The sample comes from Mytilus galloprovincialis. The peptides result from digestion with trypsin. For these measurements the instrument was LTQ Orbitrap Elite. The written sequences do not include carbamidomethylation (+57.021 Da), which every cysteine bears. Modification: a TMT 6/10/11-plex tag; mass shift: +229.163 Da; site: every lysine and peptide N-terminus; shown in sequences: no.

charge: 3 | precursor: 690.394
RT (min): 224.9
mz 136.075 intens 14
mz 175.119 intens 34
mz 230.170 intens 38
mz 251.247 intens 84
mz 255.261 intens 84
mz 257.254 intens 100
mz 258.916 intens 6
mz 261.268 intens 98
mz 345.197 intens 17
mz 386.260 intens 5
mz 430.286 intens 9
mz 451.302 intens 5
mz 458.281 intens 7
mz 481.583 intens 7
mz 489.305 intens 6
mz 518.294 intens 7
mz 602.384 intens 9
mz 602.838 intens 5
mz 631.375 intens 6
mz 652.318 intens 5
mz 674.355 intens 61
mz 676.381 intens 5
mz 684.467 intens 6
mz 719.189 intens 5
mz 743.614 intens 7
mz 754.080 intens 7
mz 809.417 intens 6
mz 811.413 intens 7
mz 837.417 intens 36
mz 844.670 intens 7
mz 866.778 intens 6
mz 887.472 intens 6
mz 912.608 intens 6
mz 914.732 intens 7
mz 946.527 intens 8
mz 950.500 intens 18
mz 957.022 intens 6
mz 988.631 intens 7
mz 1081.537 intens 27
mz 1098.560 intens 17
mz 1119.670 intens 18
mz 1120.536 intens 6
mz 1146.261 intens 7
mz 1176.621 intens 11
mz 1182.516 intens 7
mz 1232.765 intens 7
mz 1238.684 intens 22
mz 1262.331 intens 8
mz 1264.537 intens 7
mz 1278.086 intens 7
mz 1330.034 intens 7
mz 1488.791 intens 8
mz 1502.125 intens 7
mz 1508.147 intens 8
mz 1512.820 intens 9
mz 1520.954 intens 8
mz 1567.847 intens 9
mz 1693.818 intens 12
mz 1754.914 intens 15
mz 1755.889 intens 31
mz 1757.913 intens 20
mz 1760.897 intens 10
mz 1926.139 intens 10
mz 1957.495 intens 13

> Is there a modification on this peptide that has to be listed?
No, nothing to report.

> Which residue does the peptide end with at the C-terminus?
Arginine (R).

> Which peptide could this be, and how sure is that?
DLTDYLMKILTER (99%)

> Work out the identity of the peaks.
b4	674.355
whole tag	230.170
b5	837.417
y1	175.119
b7	1081.537
y7	1119.670
b6	950.500
b1	345.197
imm Y	136.075
a2	430.286
internal LMK	602.384
y6	988.631
y4	518.294
b2	458.281
y8	1232.765
y5	631.375
a5	809.417

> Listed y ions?
y1, y4, y5, y6, y7 and y8.

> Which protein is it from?
Actin (MGAL_10B092169A, A0A8B6GYR0), residues 185 to 197; number of other genes with the same peptide: 10.